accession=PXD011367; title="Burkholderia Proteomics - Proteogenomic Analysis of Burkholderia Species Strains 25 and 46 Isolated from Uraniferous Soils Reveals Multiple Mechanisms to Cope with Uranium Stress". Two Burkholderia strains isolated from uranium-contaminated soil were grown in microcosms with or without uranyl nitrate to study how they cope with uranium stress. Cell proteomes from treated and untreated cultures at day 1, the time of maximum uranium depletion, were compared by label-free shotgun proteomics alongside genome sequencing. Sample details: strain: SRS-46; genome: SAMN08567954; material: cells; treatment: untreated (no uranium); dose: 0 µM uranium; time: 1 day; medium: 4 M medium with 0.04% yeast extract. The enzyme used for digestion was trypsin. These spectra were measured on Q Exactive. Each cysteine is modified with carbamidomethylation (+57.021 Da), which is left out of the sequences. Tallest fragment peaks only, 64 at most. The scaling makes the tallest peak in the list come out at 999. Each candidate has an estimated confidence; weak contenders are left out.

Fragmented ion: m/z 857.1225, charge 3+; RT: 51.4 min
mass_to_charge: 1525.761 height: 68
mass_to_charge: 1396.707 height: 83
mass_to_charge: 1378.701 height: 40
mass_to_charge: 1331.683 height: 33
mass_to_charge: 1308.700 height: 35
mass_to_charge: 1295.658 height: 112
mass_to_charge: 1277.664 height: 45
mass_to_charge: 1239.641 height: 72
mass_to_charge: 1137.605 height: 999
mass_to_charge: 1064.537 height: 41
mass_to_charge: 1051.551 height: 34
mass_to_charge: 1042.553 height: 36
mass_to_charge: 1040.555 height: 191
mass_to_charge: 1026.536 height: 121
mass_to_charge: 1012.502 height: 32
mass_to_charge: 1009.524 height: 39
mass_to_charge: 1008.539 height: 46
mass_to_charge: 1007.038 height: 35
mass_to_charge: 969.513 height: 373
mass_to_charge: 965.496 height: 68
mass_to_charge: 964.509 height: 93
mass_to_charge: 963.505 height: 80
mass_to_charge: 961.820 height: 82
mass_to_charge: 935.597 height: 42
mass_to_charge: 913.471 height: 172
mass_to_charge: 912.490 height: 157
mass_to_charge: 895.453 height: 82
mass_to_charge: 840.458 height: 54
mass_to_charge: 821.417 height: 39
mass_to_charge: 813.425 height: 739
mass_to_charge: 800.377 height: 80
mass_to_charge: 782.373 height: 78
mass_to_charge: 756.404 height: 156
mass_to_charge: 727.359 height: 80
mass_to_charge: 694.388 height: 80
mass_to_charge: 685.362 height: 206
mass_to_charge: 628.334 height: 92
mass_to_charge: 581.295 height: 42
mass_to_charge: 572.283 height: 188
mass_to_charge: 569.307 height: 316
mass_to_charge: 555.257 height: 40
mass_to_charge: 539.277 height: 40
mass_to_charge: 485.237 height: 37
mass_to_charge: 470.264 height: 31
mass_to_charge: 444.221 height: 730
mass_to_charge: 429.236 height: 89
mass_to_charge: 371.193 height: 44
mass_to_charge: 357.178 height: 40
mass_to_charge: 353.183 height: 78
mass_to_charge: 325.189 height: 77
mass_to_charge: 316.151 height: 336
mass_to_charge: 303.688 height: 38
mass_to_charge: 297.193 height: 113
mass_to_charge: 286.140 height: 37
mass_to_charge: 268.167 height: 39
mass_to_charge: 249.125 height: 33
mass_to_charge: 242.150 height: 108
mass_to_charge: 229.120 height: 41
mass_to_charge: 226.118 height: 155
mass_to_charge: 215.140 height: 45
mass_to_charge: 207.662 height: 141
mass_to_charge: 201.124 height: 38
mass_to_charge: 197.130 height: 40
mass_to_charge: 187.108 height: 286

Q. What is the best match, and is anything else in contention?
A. SVELKAGDLIFTGTPAGVGALQPGDR - 99%

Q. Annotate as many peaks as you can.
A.
187.108	b2
201.124	internal VE-CO
226.118	internal QP
229.120	internal VE
242.150	internal LQ
249.125	internal FT
286.140	internal GDL
316.151	b3
325.189	internal PAGV
357.178	internal AGDL
429.236	b4
444.221	y4
555.257	y5-NH3
569.307	y12^2
572.283	y5
685.362	y6
756.404	y7
813.425	y8
912.490	y9
969.513	y10
1007.038	y21^2
1040.555	y11
1137.605	y12
1277.664	y14-H2O
1295.658	y14
1378.701	y15-H2O
1396.707	y15
1525.761	y16-H2O